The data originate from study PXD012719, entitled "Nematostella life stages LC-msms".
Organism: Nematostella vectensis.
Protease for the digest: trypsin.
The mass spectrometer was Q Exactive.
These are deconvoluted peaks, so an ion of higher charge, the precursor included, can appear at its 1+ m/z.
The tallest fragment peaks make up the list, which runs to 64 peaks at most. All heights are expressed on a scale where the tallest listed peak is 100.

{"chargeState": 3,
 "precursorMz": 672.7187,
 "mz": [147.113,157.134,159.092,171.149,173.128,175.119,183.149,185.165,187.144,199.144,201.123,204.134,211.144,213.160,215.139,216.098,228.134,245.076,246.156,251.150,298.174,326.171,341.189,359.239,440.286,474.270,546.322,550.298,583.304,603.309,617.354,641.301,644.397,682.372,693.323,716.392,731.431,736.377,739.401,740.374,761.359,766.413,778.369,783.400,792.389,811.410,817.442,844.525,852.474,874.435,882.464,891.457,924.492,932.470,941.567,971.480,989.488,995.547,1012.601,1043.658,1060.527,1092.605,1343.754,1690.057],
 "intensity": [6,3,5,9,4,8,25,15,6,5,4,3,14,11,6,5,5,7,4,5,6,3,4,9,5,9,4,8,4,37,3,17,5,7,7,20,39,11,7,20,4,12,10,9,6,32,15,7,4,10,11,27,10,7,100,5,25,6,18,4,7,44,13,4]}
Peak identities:
ion	m/z
y1	147.113
y6	644.397
y7	731.431
y9	941.567
y10	1012.601
b2	199.144
b7	778.369
b8	891.457
b8-17	874.435
a2	171.149
int. PIS	298.174
Potential peptides:
  VVSQYSNLLAPISVDAVLK (99%)
Error: +2.0 ppm
Intensity explained: 31%
Backbone bonds with an ion: 8 of 18
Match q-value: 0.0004
Protein match: T-complex protein 1 subunit delta (NEMVEDRAFT_v1g176357, A7T288)
Residues: 121-139
Observed mass: 2015.134 Da
Stretches of unproven order: S3-N7, P11-I12, V14-L18